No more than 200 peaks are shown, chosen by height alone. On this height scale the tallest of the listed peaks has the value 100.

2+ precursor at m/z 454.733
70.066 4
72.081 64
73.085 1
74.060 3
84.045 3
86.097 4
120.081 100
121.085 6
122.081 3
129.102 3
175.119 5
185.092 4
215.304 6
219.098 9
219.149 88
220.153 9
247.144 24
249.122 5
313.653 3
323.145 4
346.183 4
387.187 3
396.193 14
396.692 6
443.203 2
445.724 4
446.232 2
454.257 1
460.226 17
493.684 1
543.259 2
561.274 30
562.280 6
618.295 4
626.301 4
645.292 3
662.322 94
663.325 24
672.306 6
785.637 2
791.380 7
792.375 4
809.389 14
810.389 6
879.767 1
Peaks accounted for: y1 175.119; y3 346.183; y4 460.226; y5 561.274; y6 662.322; y7 809.389; b2 247.144; y4-NH3 443.203; y5-H2O 543.259; y6-NH3 645.292; y7-H2O 791.380; y7-H2O 2+ 396.193; a2 219.149; precursor-H2O 2+ 445.724; internal-FT 249.122; V immonium 72.081; T immonium 74.060; F immonium 120.081; V immonium iso1 73.085; F immonium iso1 121.085; a2 iso1 220.153; y7-H2O 2+ iso1 396.692; y5 iso1 562.280; y6 iso1 663.325; y7 iso1 810.389
Potential peptides:
1. VFTTNNGR	99%
Calculated mass: 907.4512 Da; Cleavages seen: 6 of 7; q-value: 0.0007; Measured neutral mass: 907.451 Da; Residues whose order the peaks leave open: N6-G7

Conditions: Derived from Mus musculus. Sample details: material: nuclear extract; extract: GFP-trap immunoprecipitate. The proteins were cleaved with trypsin. Fragment spectra were generated by HCD and measured on Q Exactive HF-X.